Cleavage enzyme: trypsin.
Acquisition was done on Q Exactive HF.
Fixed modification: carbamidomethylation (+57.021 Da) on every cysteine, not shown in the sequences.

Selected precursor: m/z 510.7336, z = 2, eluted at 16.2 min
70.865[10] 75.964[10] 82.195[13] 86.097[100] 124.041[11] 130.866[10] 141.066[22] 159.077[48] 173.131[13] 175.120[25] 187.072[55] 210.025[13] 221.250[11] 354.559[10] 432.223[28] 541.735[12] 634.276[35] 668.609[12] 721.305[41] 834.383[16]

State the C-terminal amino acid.
Arginine, R.

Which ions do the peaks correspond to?
175.120 -> y1 | 432.223 -> y3 | 634.276 -> y5 | 721.305 -> y6 | 834.383 -> y7 | 187.072 -> b2 | 159.077 -> a2 | 86.097 -> L/I immonium

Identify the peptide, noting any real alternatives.
GELSSDQER, secure, 99%

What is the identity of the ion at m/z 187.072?
Assignment for m/z 187.072: b2, i.e. the first 2 residues (GE), charge 1+.

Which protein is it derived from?
Phosphoenolpyruvate carboxylase (ppc, Q04KL8, Streptococcus pneumoniae), residues 873 to 881.